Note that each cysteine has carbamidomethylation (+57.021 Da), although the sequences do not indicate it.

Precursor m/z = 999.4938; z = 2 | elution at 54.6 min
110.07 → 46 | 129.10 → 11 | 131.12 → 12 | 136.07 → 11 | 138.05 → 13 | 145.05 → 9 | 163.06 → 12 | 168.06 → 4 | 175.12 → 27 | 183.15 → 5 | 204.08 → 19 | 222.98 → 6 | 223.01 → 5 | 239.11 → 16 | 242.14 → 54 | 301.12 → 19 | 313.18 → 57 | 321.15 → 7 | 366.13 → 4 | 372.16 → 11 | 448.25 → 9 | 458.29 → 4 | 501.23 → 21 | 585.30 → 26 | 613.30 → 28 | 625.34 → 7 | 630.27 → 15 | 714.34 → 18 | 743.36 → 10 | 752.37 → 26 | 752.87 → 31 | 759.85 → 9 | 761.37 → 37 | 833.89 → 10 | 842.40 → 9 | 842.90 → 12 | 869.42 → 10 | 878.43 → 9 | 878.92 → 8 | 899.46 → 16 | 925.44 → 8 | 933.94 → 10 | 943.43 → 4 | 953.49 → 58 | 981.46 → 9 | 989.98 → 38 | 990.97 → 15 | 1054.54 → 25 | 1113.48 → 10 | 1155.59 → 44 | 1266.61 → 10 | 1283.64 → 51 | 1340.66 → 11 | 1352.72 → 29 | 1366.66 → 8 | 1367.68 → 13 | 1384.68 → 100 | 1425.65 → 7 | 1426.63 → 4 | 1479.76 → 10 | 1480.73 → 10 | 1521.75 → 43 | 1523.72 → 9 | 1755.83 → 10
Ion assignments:
ion	m/z
y(1)+	175.12
y(3)+	501.23
y(4)+	630.27
y(5)+	743.36
y(7)+	953.49
y(8)+	1054.54
y(9)+	1155.59
y(10)+	1283.64
y(11)+	1384.68
y(12)+	1521.75
y(12)++	761.37
y(13)++	842.90
y(14)+	1755.83
y(14)++	878.43
b(2)+	242.14
b(3)+	313.18
b(5)+	613.30
b(6)+	714.34
b(7)+	842.40
y(2)-NH3+	321.15
y(10)-NH3+	1266.61
y(11)-H2O+	1366.66
y(12)-H2O++	752.37
y(12)-NH3++	752.87
y(13)-H2O++	833.89
y(14)-H2O++	869.42
y(15)-NH3++	933.94
b(8)-H2O+	925.44
a(5)+	585.30
prec-H2O++	989.98
int. AYH	372.16
imm H	110.07
imm Y	136.07
y(11)-H2O+ iso1	1367.68
Plausible peptides:
1) LQAYHTQTTPLIEYYR as its M+1 isotope: 90%
PTMs: none
Elemental formula: C92H137N23O27
Bonds covered: 12 of 15
Species: Homo sapiens
Neutral mass: 1996.973 Da (M+1 peak)

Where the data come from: Biological source: Homo sapiens. The sample: material: liver tissue; method: LC-MS/MS, Q Exactive HF. The digestion used trypsin. Fragmentation method: HCD.